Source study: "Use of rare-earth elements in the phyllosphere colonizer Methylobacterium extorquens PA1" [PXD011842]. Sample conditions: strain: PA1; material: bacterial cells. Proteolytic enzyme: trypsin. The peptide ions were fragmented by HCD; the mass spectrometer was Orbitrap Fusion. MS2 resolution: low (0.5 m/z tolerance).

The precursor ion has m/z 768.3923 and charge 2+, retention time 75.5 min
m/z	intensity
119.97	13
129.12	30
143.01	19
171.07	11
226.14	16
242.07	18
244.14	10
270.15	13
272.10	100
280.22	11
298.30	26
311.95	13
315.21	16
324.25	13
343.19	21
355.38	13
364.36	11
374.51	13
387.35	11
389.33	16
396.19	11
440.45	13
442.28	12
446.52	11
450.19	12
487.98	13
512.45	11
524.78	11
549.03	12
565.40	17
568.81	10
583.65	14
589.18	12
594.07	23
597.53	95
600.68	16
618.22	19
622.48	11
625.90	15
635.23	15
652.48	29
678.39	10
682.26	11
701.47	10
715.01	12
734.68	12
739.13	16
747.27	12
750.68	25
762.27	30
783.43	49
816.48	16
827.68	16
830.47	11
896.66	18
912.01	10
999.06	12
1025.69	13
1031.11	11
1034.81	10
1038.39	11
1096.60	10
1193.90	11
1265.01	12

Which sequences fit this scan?
GDVAPTVLMFTQEK
Match confidence: near certain
Competing matches: none found

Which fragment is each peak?
652.48: y5, 783.43: y6 +M, 896.66: y7 +L, 1096.60: y9 +TV, 549.03: y9²⁺, 597.53: y10²⁺ +P, 272.10: b3 +GDV, 343.19: b4 +A, 440.45: b5 +P, 129.12: y1-H2O, 622.48: b7-H2O, 244.14: a3, 315.21: a4, 119.97: immonium F

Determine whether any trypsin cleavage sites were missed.
None.

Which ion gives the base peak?
The signal at m/z 272.10 corresponds to b3, namely the first 3 residues (GDV), charge 1+.

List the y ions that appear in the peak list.
y5, y6, y7, y9 and y10.